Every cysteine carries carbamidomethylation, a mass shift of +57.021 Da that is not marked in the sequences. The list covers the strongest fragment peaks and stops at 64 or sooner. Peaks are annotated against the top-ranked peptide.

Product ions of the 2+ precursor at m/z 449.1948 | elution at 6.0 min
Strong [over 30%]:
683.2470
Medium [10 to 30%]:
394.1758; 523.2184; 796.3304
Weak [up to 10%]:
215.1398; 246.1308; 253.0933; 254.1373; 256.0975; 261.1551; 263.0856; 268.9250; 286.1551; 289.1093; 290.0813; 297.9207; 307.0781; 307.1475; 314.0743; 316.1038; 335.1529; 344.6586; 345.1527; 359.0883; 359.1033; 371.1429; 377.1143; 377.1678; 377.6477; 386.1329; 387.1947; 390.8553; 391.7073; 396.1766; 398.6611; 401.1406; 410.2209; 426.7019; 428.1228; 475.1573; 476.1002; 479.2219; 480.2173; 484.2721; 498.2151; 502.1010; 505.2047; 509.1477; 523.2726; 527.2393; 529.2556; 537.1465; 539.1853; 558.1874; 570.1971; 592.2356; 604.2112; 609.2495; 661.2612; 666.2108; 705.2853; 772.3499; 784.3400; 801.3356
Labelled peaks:
  307.1475 y2 +CK
  394.1758 y3 +S
  523.2184 y4 +E
  683.2470 y5 +C
  796.3304 y6 +L
  215.1398 b2 +TL
  505.2047 y4-H2O
  666.2108 y5-NH3
  290.0813 CE internal
  359.1033 CES-H2O internal
  377.1143 CES internal
  537.1465 CESC internal
Proposed peptides:
* TLCESCK (confidence 99%)
Theoretical neutral mass: 896.3732 Da
Intensity explained: 51%
Protein: Hypothetical sugar ABC transporter periplasmic sugar-binding protein (BruAb2_0915, Q576Y3)
Neutral mass: 896.375 Da

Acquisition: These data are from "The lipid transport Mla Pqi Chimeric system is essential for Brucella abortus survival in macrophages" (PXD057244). The sample was obtained from Brucella abortus. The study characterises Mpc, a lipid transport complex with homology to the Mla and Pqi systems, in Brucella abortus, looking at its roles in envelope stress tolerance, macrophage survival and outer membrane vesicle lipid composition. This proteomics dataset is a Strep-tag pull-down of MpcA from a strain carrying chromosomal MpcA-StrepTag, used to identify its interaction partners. Recorded for this sample: material: cell lysate; extract: Strep-tag affinity pull-down of MpcA (MagStrep XT beads). Proteins were digested with trypsin. Which instrument? timsTOF Pro.